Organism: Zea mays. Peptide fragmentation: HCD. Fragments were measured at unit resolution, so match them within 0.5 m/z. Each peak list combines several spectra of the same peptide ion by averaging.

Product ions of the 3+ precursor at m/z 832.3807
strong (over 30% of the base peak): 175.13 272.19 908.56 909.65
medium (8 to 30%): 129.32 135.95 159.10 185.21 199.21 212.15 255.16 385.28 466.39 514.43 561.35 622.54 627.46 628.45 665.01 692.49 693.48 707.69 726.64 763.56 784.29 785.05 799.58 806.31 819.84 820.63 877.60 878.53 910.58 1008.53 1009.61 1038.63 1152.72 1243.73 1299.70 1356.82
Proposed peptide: ATDGIVEEATEEELMNAMSLADR [0.90]
Modifications: none
Molecular formula: C101H167N27O42S2
Calculated monoisotopic mass: 2494.1203 Da
Matched intensity: 26%
Bonds covered: 6 of 22
Assigned peaks:
y1	175.13
y5	561.35
y6	692.49
y7	763.56
y8	877.60
y9	1008.53
y2-H2O	272.19
y8 iso1	878.53
y9 iso1	1009.61